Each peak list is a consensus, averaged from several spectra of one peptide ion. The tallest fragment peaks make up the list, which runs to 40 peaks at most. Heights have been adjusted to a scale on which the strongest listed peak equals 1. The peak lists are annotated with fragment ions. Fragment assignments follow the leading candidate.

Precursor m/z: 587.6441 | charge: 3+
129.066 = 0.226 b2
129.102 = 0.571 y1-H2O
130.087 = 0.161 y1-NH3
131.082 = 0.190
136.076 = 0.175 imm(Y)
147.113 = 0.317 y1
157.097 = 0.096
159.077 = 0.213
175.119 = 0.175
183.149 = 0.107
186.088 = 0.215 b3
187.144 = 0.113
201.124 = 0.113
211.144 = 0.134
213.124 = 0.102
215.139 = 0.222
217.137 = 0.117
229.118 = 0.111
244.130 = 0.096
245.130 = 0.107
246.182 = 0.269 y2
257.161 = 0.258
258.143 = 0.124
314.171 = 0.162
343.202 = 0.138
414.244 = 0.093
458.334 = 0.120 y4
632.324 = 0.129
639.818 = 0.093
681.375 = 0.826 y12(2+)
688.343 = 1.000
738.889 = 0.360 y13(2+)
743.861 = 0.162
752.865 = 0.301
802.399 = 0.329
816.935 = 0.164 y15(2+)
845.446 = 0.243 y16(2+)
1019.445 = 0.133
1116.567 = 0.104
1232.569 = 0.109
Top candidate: AGGVDPERGSYVDIVVK
Estimated confidence: almost certain
Modifications: none
Elemental formula: C77H125N21O26
Calculated mass: 1759.9105 Da
Share of listed intensity explained: 42%
Cleavages seen: 8 of 16
Residues whose order the peaks leave open: P6-D13, I14-V15

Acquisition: Origin (species): Escherichia coli. Acquired with HCD fragmentation.